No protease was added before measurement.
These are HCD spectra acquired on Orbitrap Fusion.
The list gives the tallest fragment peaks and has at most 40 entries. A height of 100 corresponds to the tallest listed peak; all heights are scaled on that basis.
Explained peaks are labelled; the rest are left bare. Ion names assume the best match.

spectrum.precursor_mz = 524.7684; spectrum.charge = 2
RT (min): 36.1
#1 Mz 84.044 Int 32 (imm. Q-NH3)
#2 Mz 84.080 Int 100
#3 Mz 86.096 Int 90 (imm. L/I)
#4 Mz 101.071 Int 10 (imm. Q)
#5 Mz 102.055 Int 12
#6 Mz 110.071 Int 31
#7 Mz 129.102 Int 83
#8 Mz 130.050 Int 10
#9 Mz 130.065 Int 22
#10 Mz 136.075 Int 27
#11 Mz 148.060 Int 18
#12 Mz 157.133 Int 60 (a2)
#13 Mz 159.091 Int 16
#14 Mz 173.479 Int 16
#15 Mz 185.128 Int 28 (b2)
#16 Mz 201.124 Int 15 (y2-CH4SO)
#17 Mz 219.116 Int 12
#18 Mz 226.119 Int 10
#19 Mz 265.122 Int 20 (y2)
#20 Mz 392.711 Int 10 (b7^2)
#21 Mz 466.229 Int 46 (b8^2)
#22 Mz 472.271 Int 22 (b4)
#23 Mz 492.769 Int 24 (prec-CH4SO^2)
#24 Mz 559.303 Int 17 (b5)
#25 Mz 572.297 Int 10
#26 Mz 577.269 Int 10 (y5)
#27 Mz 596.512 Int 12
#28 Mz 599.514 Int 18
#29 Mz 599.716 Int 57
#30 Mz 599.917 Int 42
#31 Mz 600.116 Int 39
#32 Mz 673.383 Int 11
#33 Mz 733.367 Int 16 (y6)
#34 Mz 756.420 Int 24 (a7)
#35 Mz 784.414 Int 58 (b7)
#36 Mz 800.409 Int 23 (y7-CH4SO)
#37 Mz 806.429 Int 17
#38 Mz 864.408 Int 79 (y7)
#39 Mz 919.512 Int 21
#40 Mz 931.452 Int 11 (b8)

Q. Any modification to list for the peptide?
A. Yes. Modification list: oxidation on M8.

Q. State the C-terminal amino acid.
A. It is valine (V).

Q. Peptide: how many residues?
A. 9 amino acid residues.

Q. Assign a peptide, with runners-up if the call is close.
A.
1) AIMRSPQM(+15.99)V | 0.99

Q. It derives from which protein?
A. Catenin beta-1 (CTNNB1, P35222), residues 187 to 195.

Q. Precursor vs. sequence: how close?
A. Theory gives m/z 524.7675; the error is then +1.6 ppm.